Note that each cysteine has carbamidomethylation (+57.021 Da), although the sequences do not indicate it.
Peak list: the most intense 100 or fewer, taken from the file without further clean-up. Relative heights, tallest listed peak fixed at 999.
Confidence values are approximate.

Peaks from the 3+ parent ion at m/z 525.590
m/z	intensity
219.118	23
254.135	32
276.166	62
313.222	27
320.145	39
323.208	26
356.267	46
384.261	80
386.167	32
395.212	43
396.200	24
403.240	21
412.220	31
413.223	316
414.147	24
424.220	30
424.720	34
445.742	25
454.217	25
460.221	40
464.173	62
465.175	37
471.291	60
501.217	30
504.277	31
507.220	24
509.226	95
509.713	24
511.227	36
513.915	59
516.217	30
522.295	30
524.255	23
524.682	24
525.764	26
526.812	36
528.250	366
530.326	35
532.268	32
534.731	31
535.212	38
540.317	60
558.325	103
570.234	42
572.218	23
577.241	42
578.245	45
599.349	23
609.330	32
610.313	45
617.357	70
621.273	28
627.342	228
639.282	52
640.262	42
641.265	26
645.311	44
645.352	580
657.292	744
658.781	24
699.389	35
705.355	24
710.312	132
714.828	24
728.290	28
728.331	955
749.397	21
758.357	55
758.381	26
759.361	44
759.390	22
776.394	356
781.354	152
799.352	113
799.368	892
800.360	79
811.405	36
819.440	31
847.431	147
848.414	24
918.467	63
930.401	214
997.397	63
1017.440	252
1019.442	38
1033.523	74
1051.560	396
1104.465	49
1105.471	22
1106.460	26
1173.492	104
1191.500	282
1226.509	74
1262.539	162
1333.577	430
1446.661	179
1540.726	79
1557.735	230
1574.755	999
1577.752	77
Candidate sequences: {"KLAASSSMAAEDHTR": "99%"}
Matched intensity: 76%
Source protein: Uncharacterized protein (Amuc_1717, B2UMH9)
Protein's organism: Akkermansia muciniphila
Precursor neutral mass: 1573.748 Da
Residues whose order the peaks leave open: T14-R15
Peak labels: y2 = 276.166 | b3 = 313.222 | y5-18^2 = 320.145 | a4 = 356.267 | b4 = 384.261 | y3-18 = 395.212 | y3-17 = 396.200 | y3 = 413.223 | b9^2 = 424.220 | b5 = 471.291 | y9^2 = 509.226 | y4-17 = 511.227 | y4 = 528.250 | a6 = 530.326 | b6-18 = 540.317 | b6 = 558.325 | a7 = 617.357 | b7-18 = 627.342 | y5-18 = 639.282 | y5-17 = 640.262 | y5-17 isotope = 641.265 | b7 = 645.352 | y5 = 657.292 | y13-17^2 = 658.781 | y6-18 = 710.312 | y14-18^2 = 714.828 | y6 = 728.331 | b8-18 = 758.381 | b8-18 isotope = 759.390 | b8 = 776.394 | y7-18 = 781.354 | y7 = 799.368 | a9 = 819.440 | b9 = 847.431 | b10 = 918.467 | y8 = 930.401 | y9 = 1017.440 | y10 = 1104.465 | y10 isotope = 1105.471 | y11-18 = 1173.492 | y11 = 1191.500 | y12 = 1262.539 | y13 = 1333.577 | y14 = 1446.661 | prec = 1574.755

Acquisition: In terms of species, the sample is from Akkermansia muciniphila ATCC BAA-835. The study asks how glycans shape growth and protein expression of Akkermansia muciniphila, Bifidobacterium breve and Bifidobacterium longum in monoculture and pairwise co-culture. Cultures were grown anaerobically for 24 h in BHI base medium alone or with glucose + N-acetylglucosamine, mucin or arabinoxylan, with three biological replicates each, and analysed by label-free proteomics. Protein cleavage by trypsin. The experiment used timsTOF Pro as its mass spectrometer.